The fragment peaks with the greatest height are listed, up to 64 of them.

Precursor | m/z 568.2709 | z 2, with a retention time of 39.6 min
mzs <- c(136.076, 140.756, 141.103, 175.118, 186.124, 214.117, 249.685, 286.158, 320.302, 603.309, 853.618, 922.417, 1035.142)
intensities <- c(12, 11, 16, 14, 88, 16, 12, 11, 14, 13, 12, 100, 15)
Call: NVGFDEVAER 90%
Calculated monoisotopic mass: 1134.5306 Da
Precursor error: -2.9 ppm
Share of listed intensity explained: 69%
Cleavages seen: 3 of 9
Neutral mass: 1134.527 Da
Residues the ladder does not order: N1-V2, G3-D5, E6-E9
Peak labels:
y8 922.417
a2 186.124
b2 214.117
y1 175.118
y5 603.309

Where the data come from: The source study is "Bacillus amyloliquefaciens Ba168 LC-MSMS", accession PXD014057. The sample originates from Bacillus amyloliquefaciens. Culture supernatant proteins precipitated with ammonium sulfate, FASP digestion with trypsin, C18 desalting; nanoLC-MS/MS on C18 (60 min gradient) with Q Exactive, positive mode, data-dependent top10 HCD. The sample: strain: Ba168 (CGMCC 6462); material: culture supernatant proteins; medium: inorganic nitrogen medium (glucose, ammonium sulfate); time: 72 h; extract: ammonium sulfate precipitate, tryptic digest. Proteolysis: trypsin. Measured on Q Exactive.